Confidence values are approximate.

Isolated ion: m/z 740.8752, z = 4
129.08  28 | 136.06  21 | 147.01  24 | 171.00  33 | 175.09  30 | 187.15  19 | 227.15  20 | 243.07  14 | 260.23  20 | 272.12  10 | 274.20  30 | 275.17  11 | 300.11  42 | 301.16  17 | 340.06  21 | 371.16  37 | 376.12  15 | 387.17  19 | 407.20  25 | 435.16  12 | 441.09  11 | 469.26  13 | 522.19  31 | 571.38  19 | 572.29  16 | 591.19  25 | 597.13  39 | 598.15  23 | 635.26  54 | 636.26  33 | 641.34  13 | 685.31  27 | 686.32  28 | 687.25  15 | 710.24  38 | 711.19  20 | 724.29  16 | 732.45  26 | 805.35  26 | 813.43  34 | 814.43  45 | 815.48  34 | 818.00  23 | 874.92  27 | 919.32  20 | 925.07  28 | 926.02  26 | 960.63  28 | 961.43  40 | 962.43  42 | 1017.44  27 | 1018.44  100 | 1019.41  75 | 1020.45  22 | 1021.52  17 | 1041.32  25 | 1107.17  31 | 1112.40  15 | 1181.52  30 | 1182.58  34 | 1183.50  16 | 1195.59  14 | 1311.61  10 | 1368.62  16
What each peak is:
1018.44: y19++
635.26: y5
597.13: b5
710.24: b6
371.16: b3
1182.58: y22++
1107.17: b21++
522.19: y4
960.63: y18++
925.07: y17++
874.92: b16-H2O++ or y16++
805.35: y7
1041.32: b9
407.20: y3
147.01: y1
818.00: y15++
1020.45: y9
711.19: b6 isotope
919.32: y8
724.29: y13++
1112.40: b10
243.07: y2-NH3
Best match: KIEPELESDATITSHDSSTNGLIDFIK
Reliability: high
Formula: C128H206N32O48; Calculated mass: 2959.4662 Da; Share of listed intensity explained: 40%; Bonds covered: 16 of 26; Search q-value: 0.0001; Protein match: Glucose-6-phosphate isomerase (gpi.L, A0A1L8GL32); Location: 523-549; Organism: Xenopus laevis; Order not fixed by the main ion series: K1-E3, P4-E5, E7-S8, T11-I12, T13-S14, H15-S18, F25-I26

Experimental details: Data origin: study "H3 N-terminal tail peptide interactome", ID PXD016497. The sample analysed here came from Xenopus laevis. Conditions of this sample: material: egg extract; extract: biotinylated H3.3 N-terminal tail peptide pull-down, streptavidin beads. enzyme=trypsin. Acquired on Orbitrap Fusion with HCD. MS2 resolution: low (0.5 m/z tolerance).